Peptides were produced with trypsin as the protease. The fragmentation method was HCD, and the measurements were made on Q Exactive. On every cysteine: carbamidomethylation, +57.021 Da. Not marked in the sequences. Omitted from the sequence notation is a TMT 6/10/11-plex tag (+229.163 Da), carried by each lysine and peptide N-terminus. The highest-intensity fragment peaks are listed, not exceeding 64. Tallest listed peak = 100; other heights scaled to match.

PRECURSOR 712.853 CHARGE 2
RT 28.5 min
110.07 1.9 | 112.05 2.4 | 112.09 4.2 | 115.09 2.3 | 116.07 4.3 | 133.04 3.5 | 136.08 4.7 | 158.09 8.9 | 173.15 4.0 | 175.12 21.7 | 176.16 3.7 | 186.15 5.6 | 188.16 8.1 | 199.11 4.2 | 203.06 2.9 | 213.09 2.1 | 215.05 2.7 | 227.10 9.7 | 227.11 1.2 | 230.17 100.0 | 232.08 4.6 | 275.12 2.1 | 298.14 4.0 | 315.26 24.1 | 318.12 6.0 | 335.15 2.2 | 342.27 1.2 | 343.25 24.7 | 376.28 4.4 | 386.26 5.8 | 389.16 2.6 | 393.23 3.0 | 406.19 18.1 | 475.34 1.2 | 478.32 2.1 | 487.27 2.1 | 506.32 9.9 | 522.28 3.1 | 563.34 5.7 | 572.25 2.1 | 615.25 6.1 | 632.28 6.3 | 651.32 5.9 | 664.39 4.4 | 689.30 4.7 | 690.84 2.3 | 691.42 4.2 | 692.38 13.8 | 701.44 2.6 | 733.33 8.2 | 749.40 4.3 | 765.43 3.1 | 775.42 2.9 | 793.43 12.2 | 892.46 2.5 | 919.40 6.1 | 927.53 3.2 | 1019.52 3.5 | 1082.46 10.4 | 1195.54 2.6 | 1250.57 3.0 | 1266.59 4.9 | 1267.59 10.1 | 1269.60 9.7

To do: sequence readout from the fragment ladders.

Converting the precursor at m/z 712.853 (2+) to neutral mass gives 1423.691 Da.

We read the y series from the C-terminus, starting from water plus a proton (19.018):
y1 175.12: +156.10 = R
y2 335.15: +160.03 = C(+57.02)
y3 406.19: +71.04 = A
y5 632.28: +226.09 = a mass that would fit E + P
y6 733.33: +101.05 = T
y 919.40: +186.07 = a mass that would fit W, or A + D, or E + G
y 1082.46: +163.06 = Y
What is left from the last y ion to MH+: 342.24 = L/I with the terminal +229.16

b series, read from the N-terminus, starting from a proton (1.007):
b1 343.25: +342.24 = L/I with the terminal +229.16
b2 506.32: +163.07 = Y
b3 563.34: +57.02 = G
b4 692.38: +129.04 = E
b5 793.43: +101.05 = T
b7 1019.52: +226.09 = a mass that would fit E + P
The whole peptide (MH+ - H2O) lies 387.17 above the last b ion, matching residues not identified by this step

Combined: LYGET{226.09}ACR. These steps give only the mass of each gap. Read L as L or I.

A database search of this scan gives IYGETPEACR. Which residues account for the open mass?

226.09 = PE (calculated 226.095)
Its calculated mass is 1423.697 Da, and the precursor gives 1423.691.

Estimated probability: 90%
Labelled peaks:
112.09 → Imm-R-NH3
133.04 → Imm-C(cam)
136.08 → Imm-Y
158.09 → y1-NH3
175.12 → y1
199.11 → internal TP
227.10 → internal PE
230.17 → whole tag
232.08 → internal AC
298.14 → internal PEA
315.26 → a1
318.12 → y2-NH3
335.15 → y2
343.25 → b1
389.16 → y3-NH3
406.19 → y3
478.32 → a2
506.32 → b2
563.34 → b3
615.25 → y5-NH3
632.28 → y5
664.39 → a4
692.38 → b4
733.33 → y6
765.43 → a5
775.42 → b5-H2O
793.43 → b5
919.40 → y8
1019.52 → b7
1082.46 → y9